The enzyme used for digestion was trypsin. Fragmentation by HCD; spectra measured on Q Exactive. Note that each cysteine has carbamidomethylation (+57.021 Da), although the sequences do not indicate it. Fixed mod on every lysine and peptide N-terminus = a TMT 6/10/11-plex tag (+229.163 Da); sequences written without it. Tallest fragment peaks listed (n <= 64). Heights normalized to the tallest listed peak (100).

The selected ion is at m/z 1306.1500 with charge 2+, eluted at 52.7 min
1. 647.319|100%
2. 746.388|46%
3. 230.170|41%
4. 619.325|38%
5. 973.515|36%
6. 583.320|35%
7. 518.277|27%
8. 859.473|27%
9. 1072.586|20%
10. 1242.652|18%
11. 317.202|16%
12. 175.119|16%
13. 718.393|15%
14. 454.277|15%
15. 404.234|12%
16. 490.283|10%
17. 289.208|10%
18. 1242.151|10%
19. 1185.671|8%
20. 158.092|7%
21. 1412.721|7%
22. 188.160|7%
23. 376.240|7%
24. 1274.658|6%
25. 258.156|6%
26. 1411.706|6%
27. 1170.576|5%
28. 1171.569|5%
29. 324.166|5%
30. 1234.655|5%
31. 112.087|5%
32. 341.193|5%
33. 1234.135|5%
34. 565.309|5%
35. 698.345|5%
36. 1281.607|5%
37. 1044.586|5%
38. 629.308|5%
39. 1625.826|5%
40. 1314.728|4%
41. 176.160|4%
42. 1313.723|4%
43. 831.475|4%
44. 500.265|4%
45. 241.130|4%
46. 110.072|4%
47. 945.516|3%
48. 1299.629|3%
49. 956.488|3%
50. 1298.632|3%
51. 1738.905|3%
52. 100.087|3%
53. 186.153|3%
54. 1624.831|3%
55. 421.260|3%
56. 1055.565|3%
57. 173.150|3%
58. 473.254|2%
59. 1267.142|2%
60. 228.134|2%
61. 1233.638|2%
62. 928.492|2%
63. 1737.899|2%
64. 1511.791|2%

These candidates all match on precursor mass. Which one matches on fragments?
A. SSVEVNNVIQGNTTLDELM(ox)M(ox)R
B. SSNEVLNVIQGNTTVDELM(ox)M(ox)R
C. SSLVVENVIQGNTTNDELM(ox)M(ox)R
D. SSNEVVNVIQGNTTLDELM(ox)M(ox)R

B
Ion matches (b and y): 3 for A, 11 for B, 3 for C and 6 for D.

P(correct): 99%
Annotation:
  175.12 y1 +R
  317.20 b1 +S
  404.23 b2 +S
  518.28 b3 +N
  647.32 b4 +E
  746.39 b5 +V
  859.47 b6 +L
  973.52 b7 +N
  1072.59 b8 +V
  1185.67 b9 +I
  1313.72 b10 +Q
  158.09 y1-NH3
  258.16 y2-CH4SO
  500.27 b3-H2O
  629.31 b4-H2O
  956.49 b7-NH3
  1055.57 b8-NH3
  289.21 a1
  376.24 a2
  490.28 a3
  619.33 a4
  718.39 a5
  831.48 a6
  945.52 a7
  1044.59 a8
  228.13 int(LN)
  112.09 R-NH3 immonium
  230.17 whole tag
  1314.73 b10 isotope